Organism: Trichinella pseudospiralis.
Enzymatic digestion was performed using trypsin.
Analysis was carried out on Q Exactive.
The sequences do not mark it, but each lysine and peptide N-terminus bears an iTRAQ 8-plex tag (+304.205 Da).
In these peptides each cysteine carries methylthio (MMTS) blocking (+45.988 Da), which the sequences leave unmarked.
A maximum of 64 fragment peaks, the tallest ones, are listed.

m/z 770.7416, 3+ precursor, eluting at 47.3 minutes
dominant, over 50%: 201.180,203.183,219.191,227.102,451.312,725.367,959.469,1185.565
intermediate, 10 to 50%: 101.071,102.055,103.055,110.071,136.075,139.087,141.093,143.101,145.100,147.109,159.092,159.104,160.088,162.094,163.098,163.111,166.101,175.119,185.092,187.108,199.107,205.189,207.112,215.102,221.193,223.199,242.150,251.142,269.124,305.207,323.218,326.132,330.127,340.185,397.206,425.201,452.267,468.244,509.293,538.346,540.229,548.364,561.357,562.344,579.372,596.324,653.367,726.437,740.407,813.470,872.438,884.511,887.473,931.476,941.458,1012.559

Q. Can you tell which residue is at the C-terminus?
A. Lysine, symbol K.

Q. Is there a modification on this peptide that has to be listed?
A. Negative.

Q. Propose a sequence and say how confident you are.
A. FGSEFSPELQASFQK (confidence 0.99)

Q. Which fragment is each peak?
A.
Imm-Q: 101.071
Imm-E: 102.055
intact tag: 305.207
PEL internal: 340.185
y1: 451.312
b2: 509.293
y2-H2O: 561.357
y2-NH3: 562.344
y2: 579.372
b3: 596.324
b4: 725.367
y3: 726.437
y4: 813.470
b5: 872.438
y5: 884.511
a6: 931.476
b6-H2O: 941.458
b6: 959.469
y6: 1012.559
b8: 1185.565

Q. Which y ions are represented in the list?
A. y1, y2, y3, y4, y5 and y6.